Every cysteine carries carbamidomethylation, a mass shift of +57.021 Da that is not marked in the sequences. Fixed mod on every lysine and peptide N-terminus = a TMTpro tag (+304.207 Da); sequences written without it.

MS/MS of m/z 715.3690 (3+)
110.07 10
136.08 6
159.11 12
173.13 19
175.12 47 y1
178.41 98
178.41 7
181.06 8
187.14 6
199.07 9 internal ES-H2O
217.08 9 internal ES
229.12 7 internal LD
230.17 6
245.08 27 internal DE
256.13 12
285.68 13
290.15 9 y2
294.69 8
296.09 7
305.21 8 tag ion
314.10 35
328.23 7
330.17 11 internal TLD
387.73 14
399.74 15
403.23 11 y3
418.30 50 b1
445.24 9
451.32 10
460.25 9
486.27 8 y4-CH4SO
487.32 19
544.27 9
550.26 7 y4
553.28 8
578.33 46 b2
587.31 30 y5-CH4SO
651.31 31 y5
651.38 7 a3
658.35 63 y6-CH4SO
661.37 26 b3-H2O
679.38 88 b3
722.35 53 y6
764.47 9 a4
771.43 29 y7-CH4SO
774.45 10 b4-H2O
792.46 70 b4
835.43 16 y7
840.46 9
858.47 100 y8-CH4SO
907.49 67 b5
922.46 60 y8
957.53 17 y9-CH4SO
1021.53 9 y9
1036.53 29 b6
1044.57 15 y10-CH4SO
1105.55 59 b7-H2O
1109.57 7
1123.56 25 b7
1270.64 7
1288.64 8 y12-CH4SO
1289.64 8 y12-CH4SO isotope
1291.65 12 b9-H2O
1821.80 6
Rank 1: LCTLDESVSLATM[Oxidation]IDR (prob. 99%)
Modifications: oxidation on M13; Formula: C83[13C]7H155N21[15N]2O32S2; Precursor mass error: +1.2 ppm; Explained intensity: 74%; Cleavages seen: 15 of 15; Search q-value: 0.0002; Protein's organism: Homo sapiens; Measured neutral mass: 2143.085 Da; Order not fixed by the main ion series: none

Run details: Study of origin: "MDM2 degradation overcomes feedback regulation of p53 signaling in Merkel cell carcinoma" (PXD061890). Sample origin: Homo sapiens. Protein cleavage by trypsin. Acquisition: HCD on Orbitrap Fusion Lumos.